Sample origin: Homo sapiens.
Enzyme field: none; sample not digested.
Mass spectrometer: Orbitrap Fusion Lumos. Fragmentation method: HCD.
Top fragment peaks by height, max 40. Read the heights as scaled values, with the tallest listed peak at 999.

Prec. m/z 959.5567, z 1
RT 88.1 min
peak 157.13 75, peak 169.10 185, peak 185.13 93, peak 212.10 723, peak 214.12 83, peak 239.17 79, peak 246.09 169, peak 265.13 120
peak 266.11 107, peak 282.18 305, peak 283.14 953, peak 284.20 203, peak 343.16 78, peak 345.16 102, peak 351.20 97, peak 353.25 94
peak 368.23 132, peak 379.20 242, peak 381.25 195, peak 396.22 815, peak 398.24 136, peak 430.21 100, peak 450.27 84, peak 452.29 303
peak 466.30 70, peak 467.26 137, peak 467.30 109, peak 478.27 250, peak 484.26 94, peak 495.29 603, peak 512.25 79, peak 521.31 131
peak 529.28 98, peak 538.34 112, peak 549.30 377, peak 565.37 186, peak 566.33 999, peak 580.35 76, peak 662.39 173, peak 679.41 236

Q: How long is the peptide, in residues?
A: It has 9 residues.

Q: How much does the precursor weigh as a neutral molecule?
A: It is 958.549 Da, since (m/z − 1.00728) × 1 gives that value.

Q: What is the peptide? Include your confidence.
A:
  NPAIVALVY	0.99

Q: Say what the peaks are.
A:
157.13 int AI-CO
169.10 int PA
185.13 int AI
212.10 b2
282.18 int PAI
283.14 b3
284.20 int AIV
368.23 a4
379.20 b4-NH3
381.25 int PAIV
396.22 b4
452.29 int PAIVA
467.30 a5
478.27 b5-NH3
495.29 b5
538.34 a6
549.30 b6-NH3
565.37 int PAIVAL
566.33 b6
662.39 b7-NH3
679.41 b7

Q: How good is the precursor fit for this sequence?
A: Theoretical m/z 959.5560; mass error +0.7 ppm.

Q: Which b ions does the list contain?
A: b2, b3, b4, b5, b6 and b7.